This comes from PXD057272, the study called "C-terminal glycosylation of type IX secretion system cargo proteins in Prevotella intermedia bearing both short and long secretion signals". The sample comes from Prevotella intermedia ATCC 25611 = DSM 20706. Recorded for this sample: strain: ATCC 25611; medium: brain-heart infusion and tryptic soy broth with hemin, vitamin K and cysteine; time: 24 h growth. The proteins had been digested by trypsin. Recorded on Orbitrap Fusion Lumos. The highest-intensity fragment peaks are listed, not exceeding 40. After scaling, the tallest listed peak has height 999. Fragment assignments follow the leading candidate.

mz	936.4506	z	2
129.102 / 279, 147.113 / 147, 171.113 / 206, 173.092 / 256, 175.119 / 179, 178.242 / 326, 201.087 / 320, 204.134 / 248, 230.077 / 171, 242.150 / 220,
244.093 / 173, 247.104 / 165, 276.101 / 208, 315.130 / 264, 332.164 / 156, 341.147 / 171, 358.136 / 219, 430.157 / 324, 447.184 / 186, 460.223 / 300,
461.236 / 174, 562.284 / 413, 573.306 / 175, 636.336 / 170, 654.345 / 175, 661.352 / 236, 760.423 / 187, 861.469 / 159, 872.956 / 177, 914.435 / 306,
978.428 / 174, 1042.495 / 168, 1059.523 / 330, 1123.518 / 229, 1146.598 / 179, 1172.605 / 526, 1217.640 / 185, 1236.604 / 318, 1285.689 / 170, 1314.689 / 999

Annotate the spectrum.
147.113 y1; 204.134 y2; 461.236 y5; 562.284 y6; 661.352 y7; 760.423 y8; 861.469 y9; 1146.598 y12; 1217.640 y13; 1314.689 y14; 201.087 b2; 315.130 b3; 430.157 b4; 129.102 y1-H2O; 173.092 a2; 230.077 ND internal; 244.093 EN internal; 341.147 DQP internal; 358.136 NDQ internal

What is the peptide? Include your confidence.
{"AENDQPAGDLTVVTAADGK": "99%"}

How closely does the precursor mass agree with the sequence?
Calc. m/z 936.4527, error -2.2 ppm.

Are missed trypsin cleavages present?
Missed sites: 0.

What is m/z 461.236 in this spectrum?
m/z 461.236: y5, the last 5 residues (AADGK), charge 1+.

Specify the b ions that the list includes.
b2, b3 and b4.